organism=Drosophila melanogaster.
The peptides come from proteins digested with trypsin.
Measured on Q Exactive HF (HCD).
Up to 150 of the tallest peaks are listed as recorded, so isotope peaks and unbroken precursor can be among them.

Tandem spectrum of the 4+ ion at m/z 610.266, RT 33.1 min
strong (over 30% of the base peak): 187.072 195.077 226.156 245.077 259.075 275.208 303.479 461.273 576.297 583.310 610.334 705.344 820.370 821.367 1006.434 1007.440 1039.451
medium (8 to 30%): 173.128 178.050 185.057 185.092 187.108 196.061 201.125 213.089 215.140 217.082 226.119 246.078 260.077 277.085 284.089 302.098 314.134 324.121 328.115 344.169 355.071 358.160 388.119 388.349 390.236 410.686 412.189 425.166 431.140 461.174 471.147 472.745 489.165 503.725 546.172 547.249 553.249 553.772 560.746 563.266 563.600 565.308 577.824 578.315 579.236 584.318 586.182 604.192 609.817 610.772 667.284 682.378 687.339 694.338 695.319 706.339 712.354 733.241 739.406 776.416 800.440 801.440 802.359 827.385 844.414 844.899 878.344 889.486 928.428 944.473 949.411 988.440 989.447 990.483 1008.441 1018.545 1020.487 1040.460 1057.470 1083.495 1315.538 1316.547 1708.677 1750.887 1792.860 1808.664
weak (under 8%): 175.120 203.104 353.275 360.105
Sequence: EM[Oxidation]ETDEPKIEDVGEDEDADKK
Confidence: almost certain, 99%
Elemental formula: C98H156N24O46S | Share of listed intensity explained: 55% | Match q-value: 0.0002 | Measured neutral mass: 2437.035 Da | Order not fixed by the main ion series: E1-M2, E3-E6, P7-D11
Explained peaks: y2 = 275.208 | y3 = 390.236 | y4 = 461.273 | y5 = 576.297 | y6 = 705.344 | y7 = 820.370 | y7 2+ = 410.686 | y8 = 949.411 | y9 = 1006.434 | y9 2+ = 503.725 | y10 2+ = 553.249 | y15 2+ = 844.414 | y15 3+ = 563.266 | b2 = 277.085 | b11 2+ = 667.284 | y3-NH3 2+ = 187.108 | y6-H2O = 687.339 | y6-H2O 2+ = 344.169 | y7-H2O = 802.359 | b2-CH4SO = 213.089 | b2-H2O = 259.075 | b3-H2O = 388.119 | b4-H2O = 489.165 | b5-H2O = 604.192 | b6-H2O = 733.241 | b11-H2O = 1315.538 | internal-GE = 187.072 | internal-TD = 217.082 | internal-PK = 226.156 | internal-DE = 245.077 | internal-GED-H2O = 284.089 | internal-GED = 302.098 | internal-IED = 358.160 | internal-DED = 360.105 | internal-GEDE = 431.140 | internal-PKIED = 583.310 | internal-PKIEDV = 682.378 | internal-DE 13C = 246.078 | b2-H2O 13C = 260.077 | y15 3+ 13C = 563.600 | internal-PKIED 13C = 584.318 | y7 13C = 821.367 | y9 13C = 1007.440 | y9 13C2 = 1008.441 | b11-H2O 13C = 1316.547